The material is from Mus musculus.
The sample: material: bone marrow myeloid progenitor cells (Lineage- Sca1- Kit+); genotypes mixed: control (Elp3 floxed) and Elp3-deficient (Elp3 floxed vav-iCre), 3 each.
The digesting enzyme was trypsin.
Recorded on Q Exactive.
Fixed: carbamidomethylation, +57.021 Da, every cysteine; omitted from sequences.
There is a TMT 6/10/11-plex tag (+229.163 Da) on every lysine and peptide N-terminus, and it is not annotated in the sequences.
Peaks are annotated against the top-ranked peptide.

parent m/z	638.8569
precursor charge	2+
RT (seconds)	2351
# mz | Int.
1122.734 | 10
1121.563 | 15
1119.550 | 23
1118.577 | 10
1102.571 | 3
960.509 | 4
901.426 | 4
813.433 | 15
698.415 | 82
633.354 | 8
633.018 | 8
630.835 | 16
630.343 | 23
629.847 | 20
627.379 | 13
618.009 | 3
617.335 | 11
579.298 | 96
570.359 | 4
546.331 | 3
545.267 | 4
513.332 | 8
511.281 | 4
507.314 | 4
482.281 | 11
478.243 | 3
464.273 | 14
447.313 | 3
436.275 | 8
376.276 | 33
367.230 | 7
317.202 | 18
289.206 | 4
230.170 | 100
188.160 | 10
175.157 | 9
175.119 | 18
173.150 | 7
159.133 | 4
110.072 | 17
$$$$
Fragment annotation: 376.276 [y(1)], 513.332 [y(2)], 570.359 [y(3)], 627.379 [y(4)], 698.415 [y(5)], 813.433 [y(6)], 960.509 [y(7)], 317.202 [b(1)], 464.273 [b(2)], 579.298 [b(3)], 901.426 [b(7)], 289.206 [a(1)], 436.275 [a(2)], 629.847 [precursor-18(2+)], 630.343 [precursor-17(2+)], 110.072 [H immonium], 230.170 [tag ion]
Interpretation: SFN[Deamidated]AGGHK
Match probability: 0.99
PTMs: deamidation on N3 | Formula: C51[13C]8H91N13[15N]2O16 | Precursor error: +1.2 ppm | Species: Mus musculus | Order not fixed by the main ion series: none